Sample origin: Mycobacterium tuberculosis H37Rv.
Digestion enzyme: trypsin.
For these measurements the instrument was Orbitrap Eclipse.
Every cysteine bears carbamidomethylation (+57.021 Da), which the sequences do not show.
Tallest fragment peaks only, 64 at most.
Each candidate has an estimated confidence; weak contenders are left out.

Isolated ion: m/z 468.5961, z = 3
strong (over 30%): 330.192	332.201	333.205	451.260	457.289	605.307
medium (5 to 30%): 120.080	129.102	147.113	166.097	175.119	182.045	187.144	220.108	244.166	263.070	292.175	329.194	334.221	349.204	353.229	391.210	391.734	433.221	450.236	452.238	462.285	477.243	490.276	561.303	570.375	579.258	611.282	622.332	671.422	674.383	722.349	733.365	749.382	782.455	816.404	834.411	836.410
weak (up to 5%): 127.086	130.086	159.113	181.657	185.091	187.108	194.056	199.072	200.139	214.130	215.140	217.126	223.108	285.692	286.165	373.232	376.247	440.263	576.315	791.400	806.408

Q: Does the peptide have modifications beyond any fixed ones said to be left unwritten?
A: The answer is no.

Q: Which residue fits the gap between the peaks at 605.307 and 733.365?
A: The gap is 128.058, which matches glutamine (Q), residue mass 128.059.

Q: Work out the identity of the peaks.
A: {"y1-18": 129.102, "y1-17": 130.086, "y1": 147.113, "y2": 244.166, "y5(2+)": 285.692, "a2": 292.175, "b3": 391.210, "y7-17(2+)": 391.734, "y4-17": 440.263, "y4": 457.289, "a4": 462.285, "b4": 490.276, "y5": 570.375, "b5": 605.307, "y6": 671.422, "b6": 733.365, "y7-17": 782.455, "b7-18": 816.404, "b7": 834.411}

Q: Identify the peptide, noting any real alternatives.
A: RYAVDQTIGRPK [99%]

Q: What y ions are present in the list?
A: y1, y2, y4, y5 and y6.

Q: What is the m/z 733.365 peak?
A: The peak at m/z 733.365 belongs to b6, i.e. the first 6 residues (RYAVDQ), charge 1+.